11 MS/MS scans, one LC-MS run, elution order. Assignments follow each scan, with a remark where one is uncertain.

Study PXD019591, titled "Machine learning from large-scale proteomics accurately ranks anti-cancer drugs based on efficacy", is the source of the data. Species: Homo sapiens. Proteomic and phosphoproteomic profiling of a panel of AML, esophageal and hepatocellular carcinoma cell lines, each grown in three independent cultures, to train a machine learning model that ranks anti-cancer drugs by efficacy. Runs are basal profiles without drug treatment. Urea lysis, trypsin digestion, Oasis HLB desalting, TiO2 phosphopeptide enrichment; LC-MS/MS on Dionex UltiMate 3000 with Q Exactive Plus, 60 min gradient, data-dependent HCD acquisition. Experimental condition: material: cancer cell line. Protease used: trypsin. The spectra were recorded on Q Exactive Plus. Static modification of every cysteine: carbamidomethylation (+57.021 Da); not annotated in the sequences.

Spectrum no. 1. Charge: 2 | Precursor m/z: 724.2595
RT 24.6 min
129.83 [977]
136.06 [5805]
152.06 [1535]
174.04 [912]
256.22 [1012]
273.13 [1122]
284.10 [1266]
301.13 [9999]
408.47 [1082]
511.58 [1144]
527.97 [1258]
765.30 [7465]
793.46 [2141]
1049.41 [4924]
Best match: YHSQS[Phospho]PSMCDR
Conf.: 45%
Also possible: YHS[Phospho]QSPSMCDR, 15%
Fragment assignments, taking the likeliest candidate: 273.13 (a2) | 301.13 (b2) | 765.30 (y6) | 1049.41 (y9-H3PO4)

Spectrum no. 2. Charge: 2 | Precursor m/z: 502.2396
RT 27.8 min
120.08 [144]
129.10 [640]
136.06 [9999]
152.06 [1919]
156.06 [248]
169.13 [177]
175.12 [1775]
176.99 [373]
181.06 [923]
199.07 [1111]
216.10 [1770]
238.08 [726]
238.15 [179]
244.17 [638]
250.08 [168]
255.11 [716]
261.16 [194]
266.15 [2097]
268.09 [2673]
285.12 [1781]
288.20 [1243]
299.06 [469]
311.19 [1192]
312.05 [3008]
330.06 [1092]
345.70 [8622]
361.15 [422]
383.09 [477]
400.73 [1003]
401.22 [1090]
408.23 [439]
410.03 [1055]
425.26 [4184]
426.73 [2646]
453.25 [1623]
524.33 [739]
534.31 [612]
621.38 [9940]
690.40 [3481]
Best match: SQS[Phospho]PVHLR
Conf.: 99%
Fragment assignments: 175.12 (y1) | 199.07 (b2-NH3) | 216.10 (b2) | 285.12 (b3-H3PO4) | 288.20 (y2) | 311.19 (y5++) | 345.70 (y6-H3PO4++) | 383.09 (b3) | 408.23 (y3-NH3) | 425.26 (y3) | 453.25 (parent-H3PO4++) | 524.33 (y4) | 621.38 (y5) | 690.40 (y6-H3PO4)

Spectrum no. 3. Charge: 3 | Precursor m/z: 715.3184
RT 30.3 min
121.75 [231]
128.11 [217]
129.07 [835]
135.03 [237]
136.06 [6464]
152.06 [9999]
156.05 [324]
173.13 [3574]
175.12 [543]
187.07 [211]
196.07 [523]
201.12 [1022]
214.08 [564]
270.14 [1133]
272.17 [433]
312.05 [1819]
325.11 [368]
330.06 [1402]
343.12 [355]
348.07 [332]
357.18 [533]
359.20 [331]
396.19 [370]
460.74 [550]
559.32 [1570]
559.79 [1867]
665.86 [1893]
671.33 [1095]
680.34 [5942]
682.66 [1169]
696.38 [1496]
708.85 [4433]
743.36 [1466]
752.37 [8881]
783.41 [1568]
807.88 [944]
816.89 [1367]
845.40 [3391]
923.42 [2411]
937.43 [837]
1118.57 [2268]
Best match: SLS[Phospho]SGESGPGSPTHSHSLSPR
Conf.: 70%
Also possible: SLSS[Phospho]GESGPGSPTHSHSLSPR, 30%
Fragment assignments, taking the likeliest candidate: 173.13 (a2) | 175.12 (y1) | 187.07 (int GE) | 201.12 (b2) | 270.14 (b3-H3PO4) | 272.17 (y2) | 357.18 (b4-H3PO4) | 359.20 (y3) | 460.74 (y8++) | 559.32 (y5) | 559.79 (y10++) | 671.33 (y13-H2O++) | 680.34 (y13++) | 682.66 (parent-H3PO4+++) | 696.38 (y6) | 708.85 (y14++) | 743.36 (y15-H2O++) | 752.37 (y15++) | 783.41 (y7) | 807.88 (y16-H2O++) | 816.89 (y16++) | 845.40 (y17++) | 923.42 (y19-H3PO4++) | 1118.57 (y10)

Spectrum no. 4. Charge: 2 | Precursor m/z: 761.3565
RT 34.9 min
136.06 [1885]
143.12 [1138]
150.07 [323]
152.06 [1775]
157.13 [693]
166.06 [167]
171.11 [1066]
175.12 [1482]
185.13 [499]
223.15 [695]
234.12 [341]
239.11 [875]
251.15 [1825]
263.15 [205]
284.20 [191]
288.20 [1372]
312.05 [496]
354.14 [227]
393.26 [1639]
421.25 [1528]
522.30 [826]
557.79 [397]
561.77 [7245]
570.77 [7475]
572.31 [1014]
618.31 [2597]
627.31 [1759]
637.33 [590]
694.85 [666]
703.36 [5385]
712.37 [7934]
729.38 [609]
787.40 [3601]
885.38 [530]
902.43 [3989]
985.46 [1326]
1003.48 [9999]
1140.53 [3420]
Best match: GILHTDSQSQS[Phospho]LR
Conf.: 50%
Also possible: GILHTDSQS[Phospho]QSLR, 35%; GILHTDS[Phospho]QSQSLR, 10%
Fragment assignments, taking the likeliest candidate: 143.12 (a2) | 171.11 (b2) | 175.12 (y1) | 223.15 (int LH-CO) | 239.11 (int HT) | 251.15 (int LH) | 284.20 (b3) | 288.20 (y2) | 354.14 (int HTD) | 393.26 (a4) | 421.25 (b4) | 522.30 (b5) | 570.77 (y10-H3PO4++) | 572.31 (y5-H3PO4) | 627.31 (y11-H3PO4++) | 637.33 (b6) | 712.37 (parent-H3PO4++) | 787.40 (y7-H3PO4) | 885.38 (y7) | 902.43 (y8-H3PO4) | 1003.48 (y9-H3PO4) | 1140.53 (y10-H3PO4)

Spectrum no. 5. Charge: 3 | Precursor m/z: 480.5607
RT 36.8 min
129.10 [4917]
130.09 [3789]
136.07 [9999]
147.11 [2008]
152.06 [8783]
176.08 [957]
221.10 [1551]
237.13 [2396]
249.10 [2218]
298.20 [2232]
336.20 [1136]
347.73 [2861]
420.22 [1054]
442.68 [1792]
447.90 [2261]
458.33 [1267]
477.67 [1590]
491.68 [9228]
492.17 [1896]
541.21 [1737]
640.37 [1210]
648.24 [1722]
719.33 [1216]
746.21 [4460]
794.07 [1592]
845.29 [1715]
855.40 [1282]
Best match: [Gln->pyro-Glu]-QHS[Phospho]SQDVHVVLK
Conf.: 60%
Also possible: [Gln->pyro-Glu]-QHSS[Phospho]QDVHVVLK, 40%
Fragment assignments, taking the likeliest candidate: 129.10 (y1-H2O) | 130.09 (y1-NH3) | 147.11 (y1) | 221.10 (a2) | 237.13 (int VH) | 249.10 (b2) | 298.20 (y5++) | 336.20 (int VHV) | 347.73 (y6++) | 442.68 (b8-H3PO4++) | 447.90 (parent-H3PO4+++) | 458.33 (y4) | 491.68 (b8++) | 541.21 (b9++) | 648.24 (b6-H3PO4) | 746.21 (b6) | 845.29 (b7)

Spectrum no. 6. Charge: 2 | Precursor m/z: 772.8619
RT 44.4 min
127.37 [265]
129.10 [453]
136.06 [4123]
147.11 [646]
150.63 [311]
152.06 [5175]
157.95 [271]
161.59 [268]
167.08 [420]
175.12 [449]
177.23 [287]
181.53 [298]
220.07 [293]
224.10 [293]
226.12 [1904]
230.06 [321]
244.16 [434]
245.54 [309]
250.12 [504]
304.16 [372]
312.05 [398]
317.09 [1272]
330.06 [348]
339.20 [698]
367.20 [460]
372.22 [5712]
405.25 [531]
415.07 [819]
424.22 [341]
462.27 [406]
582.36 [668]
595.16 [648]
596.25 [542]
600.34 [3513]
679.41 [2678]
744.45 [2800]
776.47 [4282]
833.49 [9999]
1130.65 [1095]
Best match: CSS[Phospho]PTVGPPPLPQK
Conf.: 95%
Also possible: CS[Phospho]SPTVGPPPLPQK, 5%
Fragment assignments, taking the likeliest candidate: 129.10 (y1-H2O) | 147.11 (y1) | 220.07 (a2) | 226.12 (int PQ) | 230.06 (b2-H2O) | 317.09 (b3-H3PO4) | 339.20 (int LPQ) | 372.22 (y3) | 405.25 (int PPPL) | 415.07 (b3) | 582.36 (y5) | 595.16 (b5-H2O) | 600.34 (y12-H3PO4++) | 679.41 (y6) | 776.47 (y7) | 833.49 (y8) | 1130.65 (y11)

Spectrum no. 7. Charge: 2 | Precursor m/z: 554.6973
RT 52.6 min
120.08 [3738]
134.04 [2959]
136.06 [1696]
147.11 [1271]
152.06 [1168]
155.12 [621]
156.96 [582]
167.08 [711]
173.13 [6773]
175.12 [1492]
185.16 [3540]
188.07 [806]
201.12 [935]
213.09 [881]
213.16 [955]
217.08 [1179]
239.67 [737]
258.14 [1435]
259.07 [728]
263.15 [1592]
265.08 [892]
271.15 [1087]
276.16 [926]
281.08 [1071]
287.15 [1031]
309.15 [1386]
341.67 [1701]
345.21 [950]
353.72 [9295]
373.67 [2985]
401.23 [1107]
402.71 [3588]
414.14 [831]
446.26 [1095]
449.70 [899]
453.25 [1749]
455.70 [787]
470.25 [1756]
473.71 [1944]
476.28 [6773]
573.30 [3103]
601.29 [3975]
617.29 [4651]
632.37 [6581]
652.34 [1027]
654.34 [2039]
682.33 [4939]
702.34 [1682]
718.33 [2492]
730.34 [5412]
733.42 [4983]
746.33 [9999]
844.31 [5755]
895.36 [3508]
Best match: RLMS[Phospho]M[Oxidation]EMD
Conf.: 98%
Fragment assignments: 134.04 (y1) | 265.08 (y2) | 309.15 (b5-H3PO4++) | 373.67 (b6-H3PO4++) | 401.23 (b3) | 414.14 (b6-NH3++) | 470.25 (b4-H3PO4) | 617.29 (b5-H3PO4) | 746.33 (b6-H3PO4) | 844.31 (b6)

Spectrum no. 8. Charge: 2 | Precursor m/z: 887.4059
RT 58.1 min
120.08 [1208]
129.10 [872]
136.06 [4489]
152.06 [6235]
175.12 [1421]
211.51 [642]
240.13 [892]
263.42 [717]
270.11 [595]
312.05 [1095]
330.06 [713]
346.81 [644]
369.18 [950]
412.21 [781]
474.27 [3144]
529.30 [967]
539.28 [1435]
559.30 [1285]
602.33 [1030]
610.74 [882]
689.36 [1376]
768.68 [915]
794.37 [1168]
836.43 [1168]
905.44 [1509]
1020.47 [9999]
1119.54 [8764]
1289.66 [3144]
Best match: VGTEGLVDS[Phospho]FSQGLER
Conf.: 99%
Fragment assignments: 120.08 (imm. F) | 129.10 (a2) | 175.12 (y1) | 240.13 (b3-H2O) | 369.18 (b4-H2O) | 474.27 (y4) | 539.28 (b6-H2O) | 602.33 (y5) | 689.36 (y6) | 836.43 (y7) | 905.44 (y8-H3PO4) | 1020.47 (y9-H3PO4) | 1119.54 (y10-H3PO4) | 1289.66 (y12-H3PO4)

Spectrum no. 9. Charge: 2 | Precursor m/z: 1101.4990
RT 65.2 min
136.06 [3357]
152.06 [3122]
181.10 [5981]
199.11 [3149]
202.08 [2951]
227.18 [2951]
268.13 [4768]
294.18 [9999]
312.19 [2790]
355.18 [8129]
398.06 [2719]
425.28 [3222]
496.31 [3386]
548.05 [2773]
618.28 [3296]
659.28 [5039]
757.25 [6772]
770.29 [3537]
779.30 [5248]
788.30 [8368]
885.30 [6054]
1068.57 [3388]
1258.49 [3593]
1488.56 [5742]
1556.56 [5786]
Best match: RSSSS[Phospho]GDQSSDSLNSPTLLAL
Conf.: 20%
Also possible: RSSS[Phospho]SGDQSSDSLNSPTLLAL, 15%; RSS[Phospho]SSGDQSSDSLNSPTLLAL, 10%; RS[Phospho]SSSGDQSSDSLNSPTLLAL, 10%
Fragment assignments, taking the likeliest candidate: 425.28 (int PTLL) | 496.31 (int PTLLA) | 659.28 (b7-H3PO4) | 757.25 (b7) | 779.30 (b15-H2O++) | 788.30 (b15++) | 885.30 (b8) | 1488.56 (b14)

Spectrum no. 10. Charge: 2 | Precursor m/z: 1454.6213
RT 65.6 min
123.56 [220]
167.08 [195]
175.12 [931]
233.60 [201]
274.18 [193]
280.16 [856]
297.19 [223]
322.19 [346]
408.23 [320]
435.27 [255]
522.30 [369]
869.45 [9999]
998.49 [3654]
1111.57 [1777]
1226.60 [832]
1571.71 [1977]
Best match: AGS[Phospho]PLCNSNLQDSEEDIEPSYSLFR
Conf.: 75%
Also possible: AGSPLCNS[Phospho]NLQDSEEDIEPSYSLFR, 15%
Fragment assignments, taking the likeliest candidate: 175.12 (y1) | 322.19 (y2) | 408.23 (b5-H3PO4) | 435.27 (y3) | 522.30 (y4) | 869.45 (y7) | 998.49 (y8) | 1111.57 (y9) | 1226.60 (y10) | 1571.71 (y13)

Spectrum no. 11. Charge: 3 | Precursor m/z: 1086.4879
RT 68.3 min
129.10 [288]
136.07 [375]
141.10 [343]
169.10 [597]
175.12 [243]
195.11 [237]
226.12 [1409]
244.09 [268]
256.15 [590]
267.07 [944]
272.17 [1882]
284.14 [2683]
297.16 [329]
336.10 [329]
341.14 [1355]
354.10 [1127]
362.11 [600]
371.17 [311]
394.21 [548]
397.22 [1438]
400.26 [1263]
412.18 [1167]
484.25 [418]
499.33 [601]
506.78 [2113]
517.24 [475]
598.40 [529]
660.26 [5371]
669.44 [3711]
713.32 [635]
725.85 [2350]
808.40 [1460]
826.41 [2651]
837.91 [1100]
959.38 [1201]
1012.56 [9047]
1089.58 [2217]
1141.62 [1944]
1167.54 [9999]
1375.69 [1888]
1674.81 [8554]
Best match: S[Phospho]VSSSPWLPQDGFDPSDYAEPMDAVVKPR
Conf.: 95%
Fragment assignments: 136.07 (imm. Y) | 169.10 (b2-H3PO4) | 175.12 (y1) | 226.12 (int PQ) | 244.09 (int QD) | 256.15 (int PW-CO) | 267.07 (b2) | 272.17 (y2) | 284.14 (int PW) | 336.10 (b3-H2O) | 341.14 (int PQD) | 354.10 (b3) | 371.17 (int SPW) | 397.22 (int PWL) | 400.26 (y3) | 484.25 (int SPWL) | 499.33 (y4) | 506.78 (y9++) | 598.40 (y5) | 660.26 (int PQDGFD) | 669.44 (y6) | 713.32 (b7-H3PO4) | 826.41 (b8-H3PO4) | 837.91 (y15++) | 1012.56 (y9) | 1141.62 (y10) | 1167.54 (y21++) | 1375.69 (y12) | 1674.81 (y15)